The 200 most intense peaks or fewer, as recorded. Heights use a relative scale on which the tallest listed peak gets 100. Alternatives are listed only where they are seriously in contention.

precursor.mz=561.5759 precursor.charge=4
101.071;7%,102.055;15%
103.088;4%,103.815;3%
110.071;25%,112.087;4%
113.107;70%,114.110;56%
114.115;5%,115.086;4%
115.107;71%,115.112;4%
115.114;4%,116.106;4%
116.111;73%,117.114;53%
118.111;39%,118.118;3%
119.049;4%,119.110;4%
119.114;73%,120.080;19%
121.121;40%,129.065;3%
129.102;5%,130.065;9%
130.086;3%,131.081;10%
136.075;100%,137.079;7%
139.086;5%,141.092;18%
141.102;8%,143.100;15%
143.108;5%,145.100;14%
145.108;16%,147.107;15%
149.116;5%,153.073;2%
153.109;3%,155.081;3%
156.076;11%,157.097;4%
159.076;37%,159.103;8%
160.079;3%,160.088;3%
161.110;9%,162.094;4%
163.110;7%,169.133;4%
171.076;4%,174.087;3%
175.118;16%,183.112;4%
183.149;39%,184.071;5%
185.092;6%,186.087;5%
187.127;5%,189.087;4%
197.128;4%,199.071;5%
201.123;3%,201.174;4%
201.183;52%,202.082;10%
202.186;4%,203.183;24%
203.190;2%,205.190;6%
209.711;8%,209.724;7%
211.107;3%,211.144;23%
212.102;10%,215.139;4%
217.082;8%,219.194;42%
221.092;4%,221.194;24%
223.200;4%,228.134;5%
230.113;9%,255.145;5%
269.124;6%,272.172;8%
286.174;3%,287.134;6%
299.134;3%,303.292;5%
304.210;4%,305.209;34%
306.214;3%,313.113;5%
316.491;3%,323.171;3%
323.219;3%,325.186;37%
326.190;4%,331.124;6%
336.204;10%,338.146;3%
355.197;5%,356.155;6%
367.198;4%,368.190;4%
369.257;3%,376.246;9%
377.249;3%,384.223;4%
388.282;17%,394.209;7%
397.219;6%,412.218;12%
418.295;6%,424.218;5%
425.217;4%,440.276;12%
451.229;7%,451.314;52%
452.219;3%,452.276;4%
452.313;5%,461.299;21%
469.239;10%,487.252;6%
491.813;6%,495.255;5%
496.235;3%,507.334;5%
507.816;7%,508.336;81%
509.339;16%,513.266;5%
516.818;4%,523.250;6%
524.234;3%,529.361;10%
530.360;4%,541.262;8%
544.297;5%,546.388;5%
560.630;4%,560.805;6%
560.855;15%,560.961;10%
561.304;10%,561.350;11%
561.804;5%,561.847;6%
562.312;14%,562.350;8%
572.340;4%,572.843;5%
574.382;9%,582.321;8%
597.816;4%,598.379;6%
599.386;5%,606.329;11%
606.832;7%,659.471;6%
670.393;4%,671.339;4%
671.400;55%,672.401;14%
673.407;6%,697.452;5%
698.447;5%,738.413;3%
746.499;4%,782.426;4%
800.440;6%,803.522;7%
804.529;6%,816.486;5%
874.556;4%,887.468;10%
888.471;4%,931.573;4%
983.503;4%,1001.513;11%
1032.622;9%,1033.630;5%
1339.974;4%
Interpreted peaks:
451.314 → y1
508.336 → y2
671.400 → y3
336.204 → y3^2
800.440 → y4
887.468 → y5
1001.513 → y6
606.329 → y8^2
159.076 → b2
230.113 → b3
287.134 → b4
487.252 → b6
1032.622 → b8
516.818 → b8^2
782.426 → y4-H2O
983.503 → y6-H2O
597.816 → y8-NH3^2
212.102 → b3-H2O
269.124 → b4-H2O
356.155 → b5-H2O
469.239 → b6-H2O
582.321 → b7-H2O
507.816 → b8-H2O^2
670.393 → b11-NH3^2
131.081 → a2
186.087 → internal GAG
313.113 → internal NSE-H2O
325.186 → internal PLN
331.124 → internal NSE
412.218 → internal PLNS
541.262 → internal PLNSE
659.471 → internal LLK(itraq8)
746.499 → internal SLLK(itraq8)
102.055 → E immonium
136.075 → Y immonium
305.209 → cleaved tag
113.107 → tag reporter
114.110 → tag reporter
114.115 → tag reporter
115.107 → tag reporter
115.112 → tag reporter
115.114 → tag reporter
116.106 → tag reporter
116.111 → tag reporter
117.114 → tag reporter
118.111 → tag reporter
118.118 → tag reporter
119.110 → tag reporter
119.114 → tag reporter
121.121 → tag reporter
137.079 → Y immonium 13C
160.079 → b2 13C
306.214 → cleaved tag 13C
326.190 → internal PLN 13C
452.313 → y1 13C
509.339 → y2 13C
606.832 → y8^2 13C
672.401 → y3 13C
673.407 → y3 13C2
888.471 → y5 13C
1033.630 → b8 13C
Candidates, best first:
1. TGAGSLLK(itraq8)PLNSEYGK(itraq8) - secure, 99%
Modifications: an iTRAQ 8-plex tag on K8 and an iTRAQ 8-plex tag on K16; Monoisotopic mass: 2242.2783 Da; Error: -1.7 ppm; Intensity explained: 55%; Measured neutral mass: 2242.274 Da; Order taken from the database: T1-G2, S5-L6, L7-K8, P9-L10

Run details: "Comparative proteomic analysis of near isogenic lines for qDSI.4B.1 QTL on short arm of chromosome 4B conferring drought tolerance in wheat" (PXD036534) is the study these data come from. The sample was prepared from Triticum aestivum. The sample: strain: near-isogenic line pair qDSI.4B.1-8; material: flag leaf; time: 7 days after anthesis; fraction: 8. Cleaved with trypsin. MS used: Q Exactive HF.